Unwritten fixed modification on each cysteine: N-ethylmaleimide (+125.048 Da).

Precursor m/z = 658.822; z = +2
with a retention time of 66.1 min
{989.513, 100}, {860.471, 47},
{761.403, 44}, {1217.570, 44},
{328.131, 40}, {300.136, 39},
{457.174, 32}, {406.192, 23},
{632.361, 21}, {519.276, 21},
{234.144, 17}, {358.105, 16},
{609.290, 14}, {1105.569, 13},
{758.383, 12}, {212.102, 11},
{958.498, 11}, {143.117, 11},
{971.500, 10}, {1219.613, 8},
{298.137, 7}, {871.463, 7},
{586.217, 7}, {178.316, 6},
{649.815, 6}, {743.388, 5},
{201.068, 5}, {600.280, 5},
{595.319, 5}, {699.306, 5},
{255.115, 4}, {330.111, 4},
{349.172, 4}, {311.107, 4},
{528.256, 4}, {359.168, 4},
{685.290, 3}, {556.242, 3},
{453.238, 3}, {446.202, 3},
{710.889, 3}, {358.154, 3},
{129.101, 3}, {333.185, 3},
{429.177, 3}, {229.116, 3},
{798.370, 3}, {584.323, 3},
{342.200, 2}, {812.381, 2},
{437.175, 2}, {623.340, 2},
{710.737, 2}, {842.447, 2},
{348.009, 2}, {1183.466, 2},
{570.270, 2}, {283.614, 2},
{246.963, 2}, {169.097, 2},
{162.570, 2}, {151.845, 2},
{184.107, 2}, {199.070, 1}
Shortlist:
  VCEVELLGDSK, confident
Mods: only the fixed ones
Elemental formula: C56H93N13O21S
Monoisotopic mass: 1315.6330 Da
Intensity explained: 76%
Cleavages seen: 9 of 10
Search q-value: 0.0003
Labelled peaks: 129.101 (y1-H2O), 229.116 (int. EV), 234.144 (y2), 300.136 (a2), 328.131 (b2), 330.111 (int. CE-CO), 342.200 (int. VEL), 349.172 (y3), 358.105 (int. CE), 406.192 (y4), 429.177 (a3), 457.174 (b3), 519.276 (y5), 556.242 (b4), 586.217 (int. CEVE), 600.280 (y10-H2O^2), 609.290 (y10^2), 632.361 (y6), 649.815 (precursor-H2O^2), 685.290 (b5), 743.388 (y7-H2O), 761.403 (y7), 798.370 (b6), 860.471 (y8), 971.500 (y9-H2O), 989.513 (y9), 1217.570 (y10)

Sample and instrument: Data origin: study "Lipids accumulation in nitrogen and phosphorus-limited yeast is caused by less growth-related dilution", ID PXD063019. Species listed for the study: Yarrowia lipolytica and Rhodotorula toruloides. For digestion, trypsin was used. Which fragmentation method? HCD.